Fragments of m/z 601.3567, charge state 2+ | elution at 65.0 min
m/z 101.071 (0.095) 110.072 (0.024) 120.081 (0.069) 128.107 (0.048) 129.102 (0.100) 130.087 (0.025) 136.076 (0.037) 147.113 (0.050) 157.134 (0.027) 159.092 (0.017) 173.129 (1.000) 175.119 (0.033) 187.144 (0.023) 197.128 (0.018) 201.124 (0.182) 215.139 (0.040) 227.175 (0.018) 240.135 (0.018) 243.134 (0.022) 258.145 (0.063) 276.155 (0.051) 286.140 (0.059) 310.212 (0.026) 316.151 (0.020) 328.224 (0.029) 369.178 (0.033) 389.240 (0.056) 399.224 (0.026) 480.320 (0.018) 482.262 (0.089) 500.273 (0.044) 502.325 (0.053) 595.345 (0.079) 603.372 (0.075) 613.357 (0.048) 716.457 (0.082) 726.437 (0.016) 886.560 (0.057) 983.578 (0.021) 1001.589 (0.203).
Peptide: TVDGLLTLIEK
Confidence: confident, 99%
Modifications: none
Molecular formula: C54H96N12O18
Calculated mass: 1200.6966 Da
Precursor error: +1.9 ppm
Explained intensity: 77%
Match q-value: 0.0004
Protein match: Cullin-4A (Cul4, Q5BI50)
Location: 253-263
Protein's organism: Drosophila melanogaster
Order taken from the database: T1-V2, G4-L5
Annotation:
m/z 101.071 (0.095)[n/a] 110.072 (0.024)[n/a] 120.081 (0.069)[n/a] 128.107 (0.048)[n/a] 129.102 (0.100)[y1-H2O] 130.087 (0.025)[y1-NH3] 136.076 (0.037)[n/a] 147.113 (0.050)[y1] 157.134 (0.027)[n/a] 159.092 (0.017)[n/a] 173.129 (1.000)[a2] 175.119 (0.033)[n/a] 187.144 (0.023)[internal-LT-CO] 197.128 (0.018)[internal-LT-H2O] 201.124 (0.182)[b2] 215.139 (0.040)[internal-LT] 227.175 (0.018)[internal-LL] 240.135 (0.018)[n/a] 243.134 (0.022)[internal-IE] 258.145 (0.063)[y2-H2O] 276.155 (0.051)[y2] 286.140 (0.059)[internal-DGL] 310.212 (0.026)[internal-LLT-H2O] 316.151 (0.020)[b3] 328.224 (0.029)[internal-LLT] 369.178 (0.033)[n/a] 389.240 (0.056)[y3] 399.224 (0.026)[internal-DGLL] 480.320 (0.018)[n/a] 482.262 (0.089)[n/a] 500.273 (0.044)[n/a] 502.325 (0.053)[y4] 595.345 (0.079)[n/a] 603.372 (0.075)[y5] 613.357 (0.048)[n/a] 716.457 (0.082)[y6] 726.437 (0.016)[n/a] 886.560 (0.057)[y8] 983.578 (0.021)[y9-H2O] 1001.589 (0.203)[y9].

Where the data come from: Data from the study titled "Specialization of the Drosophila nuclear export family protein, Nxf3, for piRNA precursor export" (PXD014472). Sample organism: Drosophila melanogaster. The study asks how piRNA precursors from dual-strand clusters in Drosophila ovaries are exported from the nucleus, and identifies Bootlegger and Nxf3 as required factors. Nxf3 was immunoprecipitated from wild-type ovaries and its co-purifying proteins were identified by mass spectrometry. The sample: strain: w1118; material: ovary; genotype: wild type (control); time: 3-5 days old; treatment: Nxf3 immunoprecipitation; extract: anti-Nxf3 immunoprecipitate, on-bead trypsin digest. Proteins were cut into peptides with trypsin. Setup: Q Exactive HF, HCD.